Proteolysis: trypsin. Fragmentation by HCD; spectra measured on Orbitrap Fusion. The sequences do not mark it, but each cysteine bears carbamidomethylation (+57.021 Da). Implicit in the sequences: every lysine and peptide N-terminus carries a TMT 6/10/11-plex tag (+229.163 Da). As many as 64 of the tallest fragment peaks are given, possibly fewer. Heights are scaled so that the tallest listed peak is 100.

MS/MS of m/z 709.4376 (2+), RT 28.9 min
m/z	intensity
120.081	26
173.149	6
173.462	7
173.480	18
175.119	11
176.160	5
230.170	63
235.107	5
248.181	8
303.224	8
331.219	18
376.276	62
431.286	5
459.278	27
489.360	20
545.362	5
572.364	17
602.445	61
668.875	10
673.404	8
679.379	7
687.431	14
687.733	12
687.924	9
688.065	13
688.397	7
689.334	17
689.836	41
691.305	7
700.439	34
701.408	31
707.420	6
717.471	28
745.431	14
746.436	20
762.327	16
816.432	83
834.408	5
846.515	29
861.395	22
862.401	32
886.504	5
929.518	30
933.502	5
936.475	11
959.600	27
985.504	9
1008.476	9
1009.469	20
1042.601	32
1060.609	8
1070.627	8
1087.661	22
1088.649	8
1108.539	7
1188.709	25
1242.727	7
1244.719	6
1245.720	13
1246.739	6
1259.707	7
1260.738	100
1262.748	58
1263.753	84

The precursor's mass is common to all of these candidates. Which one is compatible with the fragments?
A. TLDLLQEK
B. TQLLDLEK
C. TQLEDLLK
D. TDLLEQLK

Choose C, TQLEDLLK.

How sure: very high, 99%
Matched peaks: {"y1": 376.276, "y2": 489.360, "y3": 602.445, "y4": 717.471, "y5": 846.515, "y6": 959.600, "y7": 1087.661, "b1": 331.219, "b2": 459.278, "b3": 572.364, "b4": 701.408, "b5": 816.432, "b6": 929.518, "b7": 1042.601, "y7-NH3": 1070.627, "a1": 303.224, "a2": 431.286, "parent-H2O++": 700.439, "cleaved tag": 230.170}